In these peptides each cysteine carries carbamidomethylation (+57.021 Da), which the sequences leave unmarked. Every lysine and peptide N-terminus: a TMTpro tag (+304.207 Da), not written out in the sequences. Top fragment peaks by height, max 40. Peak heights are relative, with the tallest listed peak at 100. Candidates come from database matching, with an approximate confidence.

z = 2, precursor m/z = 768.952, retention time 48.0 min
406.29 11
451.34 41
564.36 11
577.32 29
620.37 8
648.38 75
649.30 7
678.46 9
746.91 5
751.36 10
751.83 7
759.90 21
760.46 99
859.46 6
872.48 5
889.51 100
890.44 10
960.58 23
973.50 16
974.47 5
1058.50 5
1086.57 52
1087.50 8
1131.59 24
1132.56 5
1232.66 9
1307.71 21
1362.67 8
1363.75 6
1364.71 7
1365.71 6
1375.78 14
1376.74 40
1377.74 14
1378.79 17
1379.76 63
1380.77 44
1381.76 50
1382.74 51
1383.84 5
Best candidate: TGNAPNNLK, probability 0.99
Formula: C54[13C]14H115N15[15N]4O20
Matched intensity: 50%
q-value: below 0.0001
Protein: Neutral metalloproteinase (KY5_5586c, A0A291QGJ2)
Position in protein: 590-598
Order taken from the database: G2-N3, P5-N6
Peak identities:
406.29 11 b1
451.34 41 y1
564.36 11 y2
577.32 29 b3
620.37 8 a4
648.38 75 b4
649.30 7 b4 isotope
678.46 9 y3
746.91 5 ?
751.36 10 ?
751.83 7 ?
759.90 21 precursor-H2O 2+
760.46 99 ?
859.46 6 b6
872.48 5 y5-NH3
889.51 100 y5
890.44 10 y5 isotope
960.58 23 y6
973.50 16 b7
974.47 5 b7 isotope
1058.50 5 a8
1086.57 52 b8
1087.50 8 b8 isotope
1131.59 24 y8
1132.56 5 y8 isotope
1232.66 9 ?
1307.71 21 ?
1362.67 8 ?
1363.75 6 ?
1364.71 7 ?
1365.71 6 ?
1375.78 14 ?
1376.74 40 ?
1377.74 14 ?
1378.79 17 ?
1379.76 63 ?
1380.77 44 ?
1381.76 50 ?
1382.74 51 ?
1383.84 5 ?

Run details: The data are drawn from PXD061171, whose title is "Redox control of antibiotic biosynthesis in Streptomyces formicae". organism=Streptomyces formicae. Sample conditions: material: whole-cell biomass; medium: SFM agar; time: 5 days growth. The protease used was trypsin. The peptide ions were fragmented by CID; the mass spectrometer was Orbitrap Eclipse. MS2 resolution: low (0.5 m/z tolerance).